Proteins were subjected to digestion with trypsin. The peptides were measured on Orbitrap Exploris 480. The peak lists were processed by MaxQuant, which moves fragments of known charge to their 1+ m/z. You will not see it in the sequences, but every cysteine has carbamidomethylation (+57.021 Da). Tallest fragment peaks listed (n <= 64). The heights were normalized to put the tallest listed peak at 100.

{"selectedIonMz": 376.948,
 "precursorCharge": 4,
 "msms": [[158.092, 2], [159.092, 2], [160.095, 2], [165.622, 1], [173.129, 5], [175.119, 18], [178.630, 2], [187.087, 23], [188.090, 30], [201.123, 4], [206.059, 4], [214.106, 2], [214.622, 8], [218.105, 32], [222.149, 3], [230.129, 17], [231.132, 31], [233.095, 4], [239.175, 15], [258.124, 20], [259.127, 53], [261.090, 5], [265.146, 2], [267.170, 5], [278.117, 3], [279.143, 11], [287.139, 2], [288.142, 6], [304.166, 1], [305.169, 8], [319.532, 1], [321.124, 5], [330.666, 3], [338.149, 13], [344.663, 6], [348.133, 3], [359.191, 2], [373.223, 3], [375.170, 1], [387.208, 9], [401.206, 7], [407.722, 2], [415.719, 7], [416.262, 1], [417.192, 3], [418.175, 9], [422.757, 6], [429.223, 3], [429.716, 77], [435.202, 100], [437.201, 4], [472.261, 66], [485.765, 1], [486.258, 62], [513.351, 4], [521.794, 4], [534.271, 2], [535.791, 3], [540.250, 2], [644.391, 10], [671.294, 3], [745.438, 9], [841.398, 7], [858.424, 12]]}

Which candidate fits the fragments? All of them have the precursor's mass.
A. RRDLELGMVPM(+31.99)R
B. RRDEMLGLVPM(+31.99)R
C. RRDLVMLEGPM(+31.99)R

Which one? B, RRDEMLGLVPM(+31.99)R.

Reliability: 90%
Ion assignments:
175.119,y1
338.149,y2
435.202,y3
218.105,y3²⁺
534.271,y4
214.622,b3²⁺
279.143,b4²⁺
344.663,b5²⁺
401.206,b6²⁺
858.424,b7
429.716,b7²⁺
486.258,b8²⁺
535.791,b9²⁺
158.092,y1-NH3
321.124,y2-NH3
417.192,y3-H2O
418.175,y3-NH3
259.127,y4-NH3²⁺
540.250,b4-NH3
671.294,b5-NH3
841.398,b7-NH3
233.095,int EM-CO
261.090,int EM